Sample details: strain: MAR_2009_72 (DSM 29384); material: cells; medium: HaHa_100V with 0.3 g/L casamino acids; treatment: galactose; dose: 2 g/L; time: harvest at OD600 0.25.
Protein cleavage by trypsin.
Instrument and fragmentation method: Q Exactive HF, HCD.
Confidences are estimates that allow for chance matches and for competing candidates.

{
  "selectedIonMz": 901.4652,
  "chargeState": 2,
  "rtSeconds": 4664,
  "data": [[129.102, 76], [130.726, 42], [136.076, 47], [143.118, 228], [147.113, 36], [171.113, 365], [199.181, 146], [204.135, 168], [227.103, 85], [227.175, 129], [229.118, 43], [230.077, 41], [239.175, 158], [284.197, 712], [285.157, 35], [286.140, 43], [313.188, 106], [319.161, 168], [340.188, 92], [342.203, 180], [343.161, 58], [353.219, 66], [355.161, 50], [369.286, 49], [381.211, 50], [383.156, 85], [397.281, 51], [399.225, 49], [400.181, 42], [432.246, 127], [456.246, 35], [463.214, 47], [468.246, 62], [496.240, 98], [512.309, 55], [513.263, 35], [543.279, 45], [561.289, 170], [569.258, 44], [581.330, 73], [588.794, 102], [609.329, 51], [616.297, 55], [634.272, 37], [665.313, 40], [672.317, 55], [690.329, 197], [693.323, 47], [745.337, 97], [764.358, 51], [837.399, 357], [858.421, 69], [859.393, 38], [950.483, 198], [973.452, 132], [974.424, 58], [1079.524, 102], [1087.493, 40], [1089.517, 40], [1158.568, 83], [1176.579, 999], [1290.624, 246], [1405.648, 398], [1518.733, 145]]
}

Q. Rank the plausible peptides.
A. GILLDNPELFEELDGK (very strong, 99%)

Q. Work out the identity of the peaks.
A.
1176.579  y10
284.197  b3
1405.648  y12
171.113  b2
837.399  y7
1290.624  y11
143.118  a2
950.483  y8
690.329  y6
342.203  int. LLD
561.289  y5
204.135  y2
319.161  y3
199.181  int. IL-CO
1518.733  y13
227.175  int. IL
432.246  y4
1079.524  y9
588.794  y10(2+)
745.337  int. PELFEE
340.188  int. PEL
227.103  int. PE
1158.568  y10-H2O
129.102  y1-H2O
343.161  int. LDN
672.317  y6-H2O
616.297  int. PELFE
512.309  b5
397.281  b4
609.329  b6-NH3
369.286  a4
543.279  y5-H2O
229.118  int. LD
286.140  int. LDG
230.077  int. DN
147.113  y1
456.246  int. LLDN

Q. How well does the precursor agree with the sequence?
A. Error in ppm: +0.7 (calculated m/z 901.4645).

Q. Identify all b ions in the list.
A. b2, b3, b4 and b5.